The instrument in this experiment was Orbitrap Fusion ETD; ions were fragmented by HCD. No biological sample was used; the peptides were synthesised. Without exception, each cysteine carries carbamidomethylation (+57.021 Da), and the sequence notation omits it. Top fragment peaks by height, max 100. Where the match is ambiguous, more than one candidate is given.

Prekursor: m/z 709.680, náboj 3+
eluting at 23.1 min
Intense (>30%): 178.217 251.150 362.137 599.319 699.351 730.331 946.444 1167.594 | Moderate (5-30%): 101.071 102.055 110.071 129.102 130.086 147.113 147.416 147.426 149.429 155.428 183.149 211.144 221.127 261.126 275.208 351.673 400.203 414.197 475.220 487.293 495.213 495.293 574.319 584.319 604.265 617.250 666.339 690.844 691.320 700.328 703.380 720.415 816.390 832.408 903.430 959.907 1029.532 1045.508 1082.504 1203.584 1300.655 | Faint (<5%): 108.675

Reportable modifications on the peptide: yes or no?
Yes (oxidation on M4).

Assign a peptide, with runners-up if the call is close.
ANHM(ox)FIPPSAVNEESPDKK (firm)

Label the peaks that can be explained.
| m/z | ion |
|---|---|
| 147.113 | y1 |
| 275.208 | y2 |
| 487.293 | y4 |
| 574.319 | y5 |
| 703.380 | y6 |
| 832.408 | y7 |
| 946.444 | y8 |
| 1045.508 | y9 |
| 1203.584 | y11 |
| 1300.655 | y12 |
| 699.351 | y13^2 |
| 617.250 | b5 |
| 730.331 | b6 |
| 414.197 | b7^2 |
| 1082.504 | b10 |
| 129.102 | y1-H2O |
| 130.086 | y1-NH3 |
| 690.844 | y13-NH3^2 |
| 666.339 | b6-CH4SO |
| 183.149 | internal-IP-CO |
| 211.144 | internal-IP |
| 102.055 | immonium E |
| 110.071 | immonium H |

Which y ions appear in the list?
y1, y2, y4, y5, y6, y7, y8, y9, y11, y12 and y13.